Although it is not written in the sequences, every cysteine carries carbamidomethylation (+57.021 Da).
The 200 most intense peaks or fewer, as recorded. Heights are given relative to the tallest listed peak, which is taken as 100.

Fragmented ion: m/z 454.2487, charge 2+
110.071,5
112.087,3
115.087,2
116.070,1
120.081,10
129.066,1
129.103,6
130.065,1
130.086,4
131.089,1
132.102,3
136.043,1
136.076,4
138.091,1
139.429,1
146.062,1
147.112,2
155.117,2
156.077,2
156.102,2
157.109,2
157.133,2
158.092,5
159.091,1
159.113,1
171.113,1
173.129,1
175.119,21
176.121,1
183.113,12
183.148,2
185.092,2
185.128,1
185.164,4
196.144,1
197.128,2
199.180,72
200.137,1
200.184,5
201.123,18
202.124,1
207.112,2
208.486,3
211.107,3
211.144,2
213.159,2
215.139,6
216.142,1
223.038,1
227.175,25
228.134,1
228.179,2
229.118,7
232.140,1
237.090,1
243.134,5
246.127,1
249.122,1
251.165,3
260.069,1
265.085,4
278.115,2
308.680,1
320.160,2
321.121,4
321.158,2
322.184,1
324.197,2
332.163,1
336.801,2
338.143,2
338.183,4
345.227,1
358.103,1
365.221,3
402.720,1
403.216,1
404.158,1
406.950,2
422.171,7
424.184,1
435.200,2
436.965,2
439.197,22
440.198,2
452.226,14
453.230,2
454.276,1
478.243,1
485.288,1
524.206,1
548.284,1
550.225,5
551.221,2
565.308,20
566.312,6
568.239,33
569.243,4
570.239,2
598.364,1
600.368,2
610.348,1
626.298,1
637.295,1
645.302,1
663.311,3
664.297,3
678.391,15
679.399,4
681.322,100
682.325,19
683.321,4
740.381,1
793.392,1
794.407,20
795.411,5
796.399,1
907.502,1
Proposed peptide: LLLETM[Dioxidation]R (prob. 0.90)
Mods: dioxidation on M6 | Elemental formula: C38H70N10O13S | Mass error: -1.8 ppm | Intensity explained: 60% | Backbone bonds with an ion: 5 of 6 | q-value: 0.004 | Residues the ladder does not order: T5-M6
What each peak is: 175.119 -> y1; 439.197 -> y3; 568.239 -> y4; 681.322 -> y5; 794.407 -> y6; 227.175 -> b2; 157.109 -> y1-18; 158.092 -> y1-17; 321.121 -> y2-17; 422.171 -> y3-17; 550.225 -> y4-18; 663.311 -> y5-18; 664.297 -> y5-17; 332.163 -> y5-18^2; 199.180 -> a2; 215.139 -> int LE-28; 237.090 -> int TM[Dioxidation]-28; 243.134 -> int LE; 265.085 -> int TM[Dioxidation]; 112.087 -> imm(R-17); 176.121 -> y1 13C; 200.184 -> a2 13C; 216.142 -> int LE-28 13C; 228.179 -> b2 13C; 440.198 -> y3 13C; 569.243 -> y4 13C; 682.325 -> y5 13C; 795.411 -> y6 13C

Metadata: Protease: trypsin. Tandem mass spectra were obtained on Q Exactive by means of HCD fragmentation.